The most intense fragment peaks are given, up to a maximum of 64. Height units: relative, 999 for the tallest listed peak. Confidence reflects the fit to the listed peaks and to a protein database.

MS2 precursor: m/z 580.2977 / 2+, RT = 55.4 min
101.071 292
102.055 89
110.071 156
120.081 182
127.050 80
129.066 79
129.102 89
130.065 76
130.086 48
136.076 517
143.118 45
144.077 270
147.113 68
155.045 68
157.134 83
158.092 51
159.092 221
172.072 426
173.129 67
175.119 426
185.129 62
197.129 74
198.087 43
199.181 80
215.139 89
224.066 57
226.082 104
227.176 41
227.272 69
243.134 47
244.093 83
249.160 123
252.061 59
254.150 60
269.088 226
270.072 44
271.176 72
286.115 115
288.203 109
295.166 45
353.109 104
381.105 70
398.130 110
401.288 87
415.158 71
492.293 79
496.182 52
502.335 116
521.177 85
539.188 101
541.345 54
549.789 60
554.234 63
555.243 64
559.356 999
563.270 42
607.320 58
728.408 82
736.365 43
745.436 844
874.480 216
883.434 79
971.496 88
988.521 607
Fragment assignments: 175.119 = y1 +R, 288.203 = y2 +L, 401.288 = y3 +L, 502.335 = y4 +T, 559.356 = y5 +G, 745.436 = y6 +W, 874.480 = y7 +E, 988.521 = y8 +N, 172.072 = b1 +[Carbamyl]-Q, 286.115 = b2 +N, 415.158 = b3 +E, 158.092 = y1-NH3, 271.176 = y2-NH3, 541.345 = y5-H2O, 728.408 = y6-NH3, 971.496 = y8-NH3, 269.088 = b2-NH3, 398.130 = b3-NH3, 144.077 = a1, 197.129 = internal-TL-H2O, 199.181 = internal-LL-CO, 215.139 = internal-TL, 226.082 = internal-NE-H2O, 227.176 = internal-LL, 244.093 = internal-NE, 101.071 = Imm-Q, 102.055 = Imm-E, 159.092 = Imm-W
Peptide call: [Carbamyl]-QNEWGTLLR
Estimated probability: 85%
PTMs: carbamylation on the N-terminus
Elemental formula: C50H78N16O16
Theoretical neutral mass: 1158.5782 Da
Bonds covered: 8 of 8
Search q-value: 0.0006
Measured neutral mass: 1158.581 Da

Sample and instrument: Proteolysis was carried out with trypsin. Fragmented by HCD.